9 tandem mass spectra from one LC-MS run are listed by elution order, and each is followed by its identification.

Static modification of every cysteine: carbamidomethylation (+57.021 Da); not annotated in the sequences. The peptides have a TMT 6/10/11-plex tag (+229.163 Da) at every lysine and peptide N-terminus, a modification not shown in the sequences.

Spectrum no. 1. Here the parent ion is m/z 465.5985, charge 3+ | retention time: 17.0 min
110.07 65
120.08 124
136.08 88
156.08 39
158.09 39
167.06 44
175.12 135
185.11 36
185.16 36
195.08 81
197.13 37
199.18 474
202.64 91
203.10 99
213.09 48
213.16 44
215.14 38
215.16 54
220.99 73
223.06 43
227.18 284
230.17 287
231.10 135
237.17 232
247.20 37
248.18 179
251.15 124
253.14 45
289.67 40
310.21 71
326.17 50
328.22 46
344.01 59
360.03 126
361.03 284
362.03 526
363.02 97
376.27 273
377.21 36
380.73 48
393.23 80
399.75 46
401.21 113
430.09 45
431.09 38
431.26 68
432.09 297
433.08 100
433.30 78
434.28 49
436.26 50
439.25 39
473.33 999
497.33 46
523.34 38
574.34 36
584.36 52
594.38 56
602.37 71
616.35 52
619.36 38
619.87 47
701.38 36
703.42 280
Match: RDANDAFK
Confidence: 90%
Labelled peaks: imm(F) (120.08), whole tag (230.17), b2²⁺ (251.15), y1 (376.27), b5²⁺ (401.21), y2 (523.34), y3 (594.38)

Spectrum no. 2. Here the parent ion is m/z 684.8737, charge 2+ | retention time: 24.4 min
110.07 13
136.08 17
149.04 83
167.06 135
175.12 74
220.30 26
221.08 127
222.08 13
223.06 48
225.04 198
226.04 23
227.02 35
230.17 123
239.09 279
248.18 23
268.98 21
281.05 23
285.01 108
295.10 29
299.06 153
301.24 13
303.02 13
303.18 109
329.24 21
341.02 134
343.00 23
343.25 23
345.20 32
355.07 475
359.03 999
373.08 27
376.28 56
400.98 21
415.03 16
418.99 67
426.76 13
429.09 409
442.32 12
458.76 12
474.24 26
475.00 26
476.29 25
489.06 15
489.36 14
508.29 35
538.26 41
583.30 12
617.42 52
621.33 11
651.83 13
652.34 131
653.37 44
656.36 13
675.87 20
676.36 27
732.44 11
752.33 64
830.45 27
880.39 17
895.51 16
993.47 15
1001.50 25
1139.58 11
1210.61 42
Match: DEYDQLK
Confidence: 90%
Labelled peaks: imm(Y) (136.08), whole tag (230.17), b1 (345.20), y1 (376.28), b2 (474.24), y2 (489.36), y3 (617.42), parent-H2O²⁺ (675.87), parent-NH3²⁺ (676.36), y4 (732.44), b4 (752.33), b5 (880.39), y5 (895.51), b6 (993.47)

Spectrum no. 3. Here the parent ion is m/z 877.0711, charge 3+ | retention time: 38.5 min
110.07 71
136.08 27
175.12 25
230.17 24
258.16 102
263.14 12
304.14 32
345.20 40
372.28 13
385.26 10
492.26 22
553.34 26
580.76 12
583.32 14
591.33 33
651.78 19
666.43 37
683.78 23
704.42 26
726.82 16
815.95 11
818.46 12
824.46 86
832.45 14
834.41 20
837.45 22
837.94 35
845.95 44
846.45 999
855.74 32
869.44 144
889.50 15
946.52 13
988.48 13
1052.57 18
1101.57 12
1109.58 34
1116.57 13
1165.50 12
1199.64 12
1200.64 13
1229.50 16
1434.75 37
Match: AVM[Oxidation]DDCYEHFTSM[Oxidation]DLPAPLR
Confidence: 90%
Labelled peaks: imm(H) (110.07), imm(Y) (136.08), y1 (175.12), whole tag (230.17), a2 (372.28), y3 (385.26), y5 (553.34), y6 (666.43), b9²⁺ (683.78), parent-CH4SO³⁺ (855.74), y10-CH4SO (1052.57), y10 (1116.57), b8-CH4SO (1165.50), y11-CH4SO (1199.64), y11-CH4SO isotope (1200.64), b8 (1229.50)

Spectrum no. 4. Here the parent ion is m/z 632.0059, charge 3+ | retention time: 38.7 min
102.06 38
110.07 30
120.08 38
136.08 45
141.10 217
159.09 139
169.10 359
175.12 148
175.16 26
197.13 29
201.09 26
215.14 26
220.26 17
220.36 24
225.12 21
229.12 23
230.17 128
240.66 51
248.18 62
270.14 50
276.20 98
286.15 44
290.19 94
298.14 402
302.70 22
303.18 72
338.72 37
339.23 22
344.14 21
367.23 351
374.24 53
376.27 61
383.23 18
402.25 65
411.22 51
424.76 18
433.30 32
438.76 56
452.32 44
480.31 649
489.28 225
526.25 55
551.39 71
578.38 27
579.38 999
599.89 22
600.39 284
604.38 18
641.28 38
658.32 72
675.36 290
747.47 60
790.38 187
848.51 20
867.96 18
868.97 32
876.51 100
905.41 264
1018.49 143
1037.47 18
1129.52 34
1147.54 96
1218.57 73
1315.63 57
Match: HLVPAELDDWSVQR
Confidence: 99%
Labelled peaks: imm(E) (102.06), imm(H) (110.07), internal PA-CO (141.10), imm(W) (159.09), internal PA (169.10), y1 (175.12), internal VP (197.13), internal AE (201.09), internal LD (229.12), whole tag (230.17), b2²⁺ (240.66), y2-NH3 (286.15), b3²⁺ (290.19), internal PAE (298.14), y2 (303.18), b4²⁺ (338.72), a1 (339.23), internal LDD (344.14), b1 (367.23), b5²⁺ (374.24), y3 (402.25), internal PAEL (411.22), b6²⁺ (438.76), a2 (452.32), b2 (480.31), y4 (489.28), internal PAELD (526.25), a3 (551.39), b3 (579.38), internal PAELDD (641.28), y11²⁺ (658.32), y5 (675.36), b5 (747.47), y6 (790.38), a6 (848.51), b6 (876.51), y7 (905.41), y8 (1018.49), y9-H2O (1129.52), y9 (1147.54), y10 (1218.57), y11 (1315.63)

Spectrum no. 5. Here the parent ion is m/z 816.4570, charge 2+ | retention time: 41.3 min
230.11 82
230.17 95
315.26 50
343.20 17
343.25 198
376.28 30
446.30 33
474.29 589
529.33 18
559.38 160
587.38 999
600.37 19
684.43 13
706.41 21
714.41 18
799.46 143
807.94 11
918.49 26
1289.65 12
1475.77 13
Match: LWANPDCGLK
Confidence: 99%
Labelled peaks: whole tag (230.17), a1 (315.26), b1 (343.25), y1 (376.28), b2 (529.33), b3 (600.37), y4 (706.41), b4 (714.41), parent-NH3²⁺ (807.94), y6 (918.49), y9 (1289.65)

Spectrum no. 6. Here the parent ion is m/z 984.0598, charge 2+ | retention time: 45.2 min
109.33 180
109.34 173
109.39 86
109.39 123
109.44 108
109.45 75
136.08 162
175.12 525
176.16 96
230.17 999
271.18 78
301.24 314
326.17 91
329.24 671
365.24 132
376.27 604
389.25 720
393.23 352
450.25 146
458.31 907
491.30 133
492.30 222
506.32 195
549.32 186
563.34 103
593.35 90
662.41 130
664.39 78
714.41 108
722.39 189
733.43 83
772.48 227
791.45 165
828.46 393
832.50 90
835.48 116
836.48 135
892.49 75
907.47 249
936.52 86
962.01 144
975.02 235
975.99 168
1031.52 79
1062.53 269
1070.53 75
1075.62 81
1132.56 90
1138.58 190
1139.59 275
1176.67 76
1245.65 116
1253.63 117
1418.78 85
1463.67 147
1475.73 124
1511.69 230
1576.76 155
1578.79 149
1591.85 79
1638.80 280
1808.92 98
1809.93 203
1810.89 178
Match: GYVLETGSVVLEDK
Confidence: 95%
Labelled peaks: imm(Y) (136.08), whole tag (230.17), y1 (376.27), b2 (450.25), y2 (491.30), b3 (549.32), b4 (662.41), y4 (733.43), b5 (791.45), y5 (832.50), b6 (892.49), y8 (1075.62), y9 (1176.67), y11 (1418.78), b13 (1591.85)
Probably co-isolated: VYTELTSDNPIDLTR (2+, m/z 983.52): y1 (175.12), y3 (389.25), b2 (492.30), b3 (593.35), y6 (714.41), b4 (722.39), y7 (828.46), b5 (835.48), b6 (936.52), b8 (1138.58)

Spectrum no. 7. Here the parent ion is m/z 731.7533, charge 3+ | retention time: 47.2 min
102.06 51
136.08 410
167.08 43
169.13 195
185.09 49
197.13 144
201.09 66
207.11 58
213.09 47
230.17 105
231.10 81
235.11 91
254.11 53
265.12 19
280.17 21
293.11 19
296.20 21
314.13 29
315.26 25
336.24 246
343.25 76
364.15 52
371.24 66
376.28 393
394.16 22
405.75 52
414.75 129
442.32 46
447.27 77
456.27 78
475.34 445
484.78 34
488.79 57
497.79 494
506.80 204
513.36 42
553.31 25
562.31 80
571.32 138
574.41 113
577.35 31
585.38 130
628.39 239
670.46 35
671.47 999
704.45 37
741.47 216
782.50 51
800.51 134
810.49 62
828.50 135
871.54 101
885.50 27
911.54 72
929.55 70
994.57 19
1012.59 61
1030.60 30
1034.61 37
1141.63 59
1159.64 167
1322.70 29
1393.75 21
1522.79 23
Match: IVADLSTTEYAEPVVK
Confidence: 99%
Labelled peaks: imm(E) (102.06), imm(Y) (136.08), internal PV-CO (169.13), internal PV (197.13), internal AE (201.09), internal YA-CO (207.11), internal TE-H2O (213.09), whole tag (230.17), internal TE (231.10), internal YA (235.11), internal EY-CO (265.12), internal EY (293.11), internal PVV (296.20), a1 (315.26), y4²⁺ (336.24), b1 (343.25), internal EYA (364.15), y1 (376.28), internal TEY (394.16), b2 (442.32), y2 (475.34), b3 (513.36), y3 (574.41), b4 (628.39), y4 (671.47), b5 (741.47), y5-H2O (782.50), y5 (800.51), b6-H2O (810.49), b6 (828.50), y6 (871.54), b7-H2O (911.54), b7 (929.55), b8-H2O (1012.59), b8 (1030.60), y7 (1034.61), b9-H2O (1141.63), b9 (1159.64), b10 (1322.70), b11 (1393.75), b12 (1522.79)

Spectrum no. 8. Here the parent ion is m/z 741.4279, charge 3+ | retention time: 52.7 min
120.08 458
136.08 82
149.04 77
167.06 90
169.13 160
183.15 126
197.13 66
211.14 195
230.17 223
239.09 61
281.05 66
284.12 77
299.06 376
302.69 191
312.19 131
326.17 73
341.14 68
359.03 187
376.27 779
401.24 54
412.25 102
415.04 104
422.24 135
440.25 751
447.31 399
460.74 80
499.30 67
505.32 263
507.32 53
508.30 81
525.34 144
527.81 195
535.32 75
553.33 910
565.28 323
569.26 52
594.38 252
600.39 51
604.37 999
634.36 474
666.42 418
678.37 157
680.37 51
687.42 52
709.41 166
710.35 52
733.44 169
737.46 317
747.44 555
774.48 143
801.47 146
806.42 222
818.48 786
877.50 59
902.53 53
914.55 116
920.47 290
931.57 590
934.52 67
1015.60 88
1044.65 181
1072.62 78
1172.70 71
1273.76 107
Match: VLSASGGLTGFTGAGLPMK
Confidence: 99%
Labelled peaks: imm(F) (120.08), whole tag (230.17), y3²⁺ (302.69), y1 (376.27), y2 (507.32), b4 (600.39), y3 (604.37), b5 (687.42), y5 (774.48), b7 (801.47), y7 (902.53), b8 (914.55), b9 (1015.60), b10 (1072.62)

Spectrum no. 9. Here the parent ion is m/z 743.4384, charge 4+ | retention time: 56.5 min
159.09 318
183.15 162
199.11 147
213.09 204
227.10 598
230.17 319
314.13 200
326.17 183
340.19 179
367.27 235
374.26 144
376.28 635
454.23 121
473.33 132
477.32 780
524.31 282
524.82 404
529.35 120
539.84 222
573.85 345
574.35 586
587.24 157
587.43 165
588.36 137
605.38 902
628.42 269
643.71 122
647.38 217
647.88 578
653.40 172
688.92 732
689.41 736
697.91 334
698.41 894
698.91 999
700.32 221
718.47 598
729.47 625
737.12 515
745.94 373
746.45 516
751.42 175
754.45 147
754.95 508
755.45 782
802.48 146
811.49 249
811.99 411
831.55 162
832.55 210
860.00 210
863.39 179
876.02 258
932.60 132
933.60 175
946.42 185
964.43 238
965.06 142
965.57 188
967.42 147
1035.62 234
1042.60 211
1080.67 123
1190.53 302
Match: VVTVTPDTPLDQVANLMVDKK
Confidence: 99%
Labelled peaks: whole tag (230.17), y2²⁺ (367.27), y1 (376.28), b3 (529.35), y5²⁺ (539.84), b4 (628.42), y13³⁺ (643.71), y7²⁺ (653.40), y8²⁺ (688.92), b5 (729.47), y10²⁺ (802.48), y11²⁺ (860.00), y13²⁺ (965.06), y13²⁺ isotope (965.57), b8 (1042.60)
Probably co-isolated: KPFSEVFTLLQTK (3+, m/z 742.46): y2 (477.32), y3 (605.38), y4 (718.47), b3 (831.55), y6 (932.60)

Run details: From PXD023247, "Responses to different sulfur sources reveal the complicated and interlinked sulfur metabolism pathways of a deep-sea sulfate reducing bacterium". organism=Oceanidesulfovibrio marinus. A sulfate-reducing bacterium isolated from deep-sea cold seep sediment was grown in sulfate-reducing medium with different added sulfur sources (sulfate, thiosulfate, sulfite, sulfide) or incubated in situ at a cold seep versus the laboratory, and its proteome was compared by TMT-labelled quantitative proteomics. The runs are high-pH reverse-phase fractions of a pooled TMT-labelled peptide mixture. Conditions of this sample: run type: fraction series; strain: CS1; material: cells. Digestion: trypsin. The mass spectrometer used was Q Exactive Plus, with HCD as the fragmentation method.